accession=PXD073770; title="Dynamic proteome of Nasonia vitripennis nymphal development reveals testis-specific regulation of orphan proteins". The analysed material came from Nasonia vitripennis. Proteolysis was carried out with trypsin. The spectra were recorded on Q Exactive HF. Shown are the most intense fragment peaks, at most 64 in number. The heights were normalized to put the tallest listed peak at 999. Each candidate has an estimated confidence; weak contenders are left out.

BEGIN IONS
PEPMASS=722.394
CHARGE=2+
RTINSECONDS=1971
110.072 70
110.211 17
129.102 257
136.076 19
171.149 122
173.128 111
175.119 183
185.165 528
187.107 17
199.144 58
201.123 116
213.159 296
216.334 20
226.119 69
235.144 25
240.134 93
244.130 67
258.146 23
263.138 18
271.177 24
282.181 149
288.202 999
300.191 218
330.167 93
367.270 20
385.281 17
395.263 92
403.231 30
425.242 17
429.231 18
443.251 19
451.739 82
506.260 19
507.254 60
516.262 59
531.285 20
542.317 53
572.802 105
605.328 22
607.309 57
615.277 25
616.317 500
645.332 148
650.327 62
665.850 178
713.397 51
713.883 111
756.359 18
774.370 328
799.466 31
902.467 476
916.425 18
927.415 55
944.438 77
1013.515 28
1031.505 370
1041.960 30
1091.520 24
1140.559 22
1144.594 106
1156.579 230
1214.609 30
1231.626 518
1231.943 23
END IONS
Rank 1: LVSLEKENQDLR - 0.99
Modifications: none
Matched intensity: 84%
Neutral mass: 1442.773 Da
Order not shown by the fragments: none
Peak assignments:
internal-SL-CO 173.128
y1 175.119
a2 185.165
internal-VS 187.107
internal-SL 201.123
b2 213.159
internal-EK-H2O 240.134
internal-EK 258.146
y2-NH3 271.177
b3-H2O 282.181
y2 288.202
b3 300.191
internal-SLE 330.167
b4-H2O 395.263
y3 403.231
internal-VSLE 429.231
y7++ 451.739
y8-H2O++ 507.254
y8++ 516.262
y4 531.285
b5 542.317
y9++ 572.802
y10-H2O++ 607.309
y10++ 616.317
y5 645.332
y11++ 665.850
parent-H2O++ 713.397
parent-NH3++ 713.883
y6-H2O 756.359
y6 774.370
y7 902.467
y8 1031.505
y9 1144.594
b10 1156.579
y10-NH3 1214.609
y10 1231.626